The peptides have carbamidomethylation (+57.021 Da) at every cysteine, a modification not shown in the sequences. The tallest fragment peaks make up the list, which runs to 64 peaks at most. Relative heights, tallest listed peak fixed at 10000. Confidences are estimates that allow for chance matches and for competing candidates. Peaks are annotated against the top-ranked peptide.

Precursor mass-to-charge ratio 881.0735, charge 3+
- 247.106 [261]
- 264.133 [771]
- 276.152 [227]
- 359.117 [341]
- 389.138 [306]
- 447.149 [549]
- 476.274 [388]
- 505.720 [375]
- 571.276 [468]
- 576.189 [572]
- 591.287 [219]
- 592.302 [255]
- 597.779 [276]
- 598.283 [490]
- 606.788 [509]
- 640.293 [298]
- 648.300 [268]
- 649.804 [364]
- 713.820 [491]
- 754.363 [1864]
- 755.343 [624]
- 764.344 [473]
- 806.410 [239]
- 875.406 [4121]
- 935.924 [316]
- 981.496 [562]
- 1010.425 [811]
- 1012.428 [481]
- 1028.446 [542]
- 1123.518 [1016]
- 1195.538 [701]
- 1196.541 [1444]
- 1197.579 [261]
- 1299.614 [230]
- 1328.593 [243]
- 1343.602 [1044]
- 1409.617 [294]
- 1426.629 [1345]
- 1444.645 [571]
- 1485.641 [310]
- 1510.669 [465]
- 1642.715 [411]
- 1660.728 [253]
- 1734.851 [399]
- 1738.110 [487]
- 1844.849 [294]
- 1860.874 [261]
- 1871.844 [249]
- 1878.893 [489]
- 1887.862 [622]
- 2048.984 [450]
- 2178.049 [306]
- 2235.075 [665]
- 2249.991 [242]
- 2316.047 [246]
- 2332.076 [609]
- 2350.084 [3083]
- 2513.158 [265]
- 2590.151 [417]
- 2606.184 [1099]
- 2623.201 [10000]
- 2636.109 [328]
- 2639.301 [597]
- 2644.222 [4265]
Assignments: 276.152 -> y2 +EK, 476.274 -> y4 +TV, 591.287 -> y5 +D, 754.363 -> y6 +Y, 981.496 -> y8 +NI, 1197.579 -> y10 +TD, 649.804 -> y11^2+ +T, 1878.893 -> y16, 2048.984 -> y18 +GI, 2178.049 -> y19 +E, 2235.075 -> y20 +G, 2350.084 -> y21 +N[+0.9840], 2513.158 -> y22 +Y, 1028.446 -> b9, 571.276 -> b10^2+ +L, 606.788 -> b11^2+ +A, 1343.602 -> b12 +M, 1444.645 -> b13 +T, 1660.728 -> b15 +TD, 1887.862 -> b17 +NI, 1860.874 -> y16-H2O, 2332.076 -> y21-H2O, 447.149 -> b4-NH3, 576.189 -> b5-NH3, 1010.425 -> b9-H2O, 505.720 -> b9-H2O^2+, 1123.518 -> b10-H2O, 1195.538 -> b11-NH3, 597.779 -> b11-H2O^2+, 598.283 -> b11-NH3^2+, 1426.629 -> b13-H2O, 713.820 -> b13-H2O^2+, 764.344 -> b14-H2O^2+, 1642.715 -> b15-H2O, 935.924 -> b17-NH3^2+, 2249.991 -> b20-NH3, 264.133 -> a2, 875.406 -> p-NH3^3+
Shortlist: {"QYN[+0.9840]GEGIQHLAMTTDNIYDTVEK": "strong, 95%"}
Calculated monoisotopic mass: 2640.2014 Da | Intensity explained: 52% | Backbone bonds with an ion: 16 of 22 | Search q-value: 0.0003 | Species: Caulobacter vibrioides | Measured neutral mass: 2640.199 Da

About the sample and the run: The biological source of the sample is Caulobacter vibrioides NA1000. Experimental condition: strain: NA1000; material: whole cells. The proteins were cleaved with trypsin. Tandem mass spectra were obtained on timsTOF Pro.